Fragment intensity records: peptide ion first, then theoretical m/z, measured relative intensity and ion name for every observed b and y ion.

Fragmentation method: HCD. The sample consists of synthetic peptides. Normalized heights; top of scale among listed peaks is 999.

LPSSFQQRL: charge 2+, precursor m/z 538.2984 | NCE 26
211.144 80 b(2)
298.176 30 b(3)
385.208 10 b(4)
416.262 20 y(3)
433.230 20 y(7)++
472.751 60 b(8)++
481.756 999 y(8)++
544.320 70 y(4)
691.389 70 y(5)
778.421 120 y(6)
865.453 350 y(7)
962.505 120 y(8)

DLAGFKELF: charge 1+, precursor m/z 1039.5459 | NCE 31
229.118 140 b(2)
300.155 190 b(3)
357.177 599 b(4)
504.245 310 b(5)
536.308 390 y(4)
740.398 90 y(6)
761.383 999 b(7)
811.435 80 y(7)
874.467 529 b(8)

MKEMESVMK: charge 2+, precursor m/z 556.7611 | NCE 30
147.113 270 y(1)
260.143 210 b(2)
278.153 220 y(2)
389.185 120 b(3)
464.254 100 y(4)
491.241 370 y(8)++
593.296 120 y(5)
724.337 310 y(6)
835.369 230 b(7)
853.379 999 y(7)
966.409 40 b(8)
981.474 210 y(8)

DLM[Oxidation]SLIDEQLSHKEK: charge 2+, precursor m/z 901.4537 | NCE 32
147.113 270 y(1)
229.118 330 b(2)
276.155 110 y(2)
376.154 599 b(3)
404.250 120 y(3)
463.186 250 b(4)
541.309 350 y(4)
576.270 180 b(5)
628.341 490 y(5)
670.364 60 y(11)++
689.354 90 b(6)
713.880 110 y(12)++
741.425 220 y(6)
787.398 280 y(13)++
804.381 70 b(7)
828.401 100 b(14)++
998.527 410 y(8)
1113.553 969 y(9)
1226.638 999 y(10)
1261.598 100 b(11)
1339.722 220 y(11)
1426.754 549 y(12)

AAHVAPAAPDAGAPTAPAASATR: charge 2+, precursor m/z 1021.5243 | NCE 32
175.119 20 y(1)
280.140 749 b(3)
379.209 629 b(4)
434.236 20 y(4)
450.246 709 b(5)
505.273 10 y(5)
547.299 50 b(6)
618.336 80 b(7)
673.363 90 y(7)
677.341 30 y(15)++
689.373 180 b(8)
712.860 10 y(16)++
744.400 30 y(8)
796.905 40 y(18)++
832.424 40 y(19)++
901.453 40 b(10)
942.500 190 y(10)
950.487 80 y(21)++
972.490 10 b(11)
1013.537 40 y(11)
1029.511 10 b(12)
1070.559 70 y(12)
1100.548 30 b(13)
1141.596 280 y(13)
1256.623 30 y(14)
1353.676 549 y(15)
1424.713 120 y(16)
1495.750 60 y(17)
1592.803 999 y(18)
1663.840 350 y(19)
1762.908 80 y(20)